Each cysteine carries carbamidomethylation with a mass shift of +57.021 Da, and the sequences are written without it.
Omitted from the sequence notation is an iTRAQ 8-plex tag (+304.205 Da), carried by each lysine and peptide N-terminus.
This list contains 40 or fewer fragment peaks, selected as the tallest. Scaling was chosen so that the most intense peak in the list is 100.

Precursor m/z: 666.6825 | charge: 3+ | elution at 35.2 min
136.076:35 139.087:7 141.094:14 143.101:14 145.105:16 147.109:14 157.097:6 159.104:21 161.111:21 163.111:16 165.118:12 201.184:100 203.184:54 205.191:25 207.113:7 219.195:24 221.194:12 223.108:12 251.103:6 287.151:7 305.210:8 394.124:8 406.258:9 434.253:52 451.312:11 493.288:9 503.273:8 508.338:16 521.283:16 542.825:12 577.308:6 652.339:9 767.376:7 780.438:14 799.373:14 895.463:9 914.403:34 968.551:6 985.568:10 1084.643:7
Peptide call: ESYDDVSSFRGK (0.99)
Modifications: only the fixed ones
Chemical formula: C73[13C]14H136N22[15N]2O29
Share of listed intensity explained: 37%
Bonds covered: 8 of 11
Protein: EBNA1 binding protein 2 (Ebna1bp2, M0RDZ0)
Residues: 264-275
Fragment matches: 136.076 -> Imm-Y, 305.210 -> whole tag, 394.124 -> internal-YDD, 406.258 -> y4++, 434.253 -> b1, 451.312 -> y1, 493.288 -> y6++, 503.273 -> b2-H2O, 508.338 -> y2, 521.283 -> b2, 542.825 -> y7++, 799.373 -> b4, 914.403 -> b5, 968.551 -> y6-NH3, 985.568 -> y6, 1084.643 -> y7

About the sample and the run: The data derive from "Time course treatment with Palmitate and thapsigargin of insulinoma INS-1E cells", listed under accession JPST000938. Organism(s): Rattus rattus. Sample details: material: INS-1E insulinoma cells; strain: INS-1E. Proteins were subjected to digestion with trypsin. Fragmentation: HCD; instrument: LTQ Orbitrap Velos.